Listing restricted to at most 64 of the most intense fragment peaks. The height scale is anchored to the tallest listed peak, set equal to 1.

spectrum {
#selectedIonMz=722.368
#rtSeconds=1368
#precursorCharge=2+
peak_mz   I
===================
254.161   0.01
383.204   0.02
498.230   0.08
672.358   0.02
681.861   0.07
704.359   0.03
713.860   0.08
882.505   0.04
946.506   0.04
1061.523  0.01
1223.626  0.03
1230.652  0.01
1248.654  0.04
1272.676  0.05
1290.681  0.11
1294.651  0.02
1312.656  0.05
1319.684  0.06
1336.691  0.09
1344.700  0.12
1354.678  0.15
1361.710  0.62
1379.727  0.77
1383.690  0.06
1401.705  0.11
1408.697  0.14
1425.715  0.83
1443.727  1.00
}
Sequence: RPEDRM[Oxidation]FHIRA
Assignment confidence: 90%
Elemental formula: C61H98N22O17S; Calculated mass: 1442.7201 Da; Backbone bonds with an ion: 4 of 10; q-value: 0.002; Measured neutral mass: 1442.721 Da
Assigned peaks:
254.161 b2
383.204 b3
498.230 b4
713.860 parent-NH3(2+)
882.505 y7-CH4SO
946.506 y7
1061.523 y8
1223.626 y10-CH4SO
1290.681 b10-CH4SO
1354.678 b10
1443.727 parent

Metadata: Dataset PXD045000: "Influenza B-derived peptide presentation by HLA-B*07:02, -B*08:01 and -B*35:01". Source organism: Homo sapiens. The sample: strain: C1R.B*07:02; material: B-lymphoblastoid cells; genotype: transfected with HLA-B*07:02; treatment: uninfected; extract: HLA class I peptides immunopurified with W6/32 antibody; fraction: pool 6. The peptides were analyzed without enzymatic digestion. Run on Q Exactive.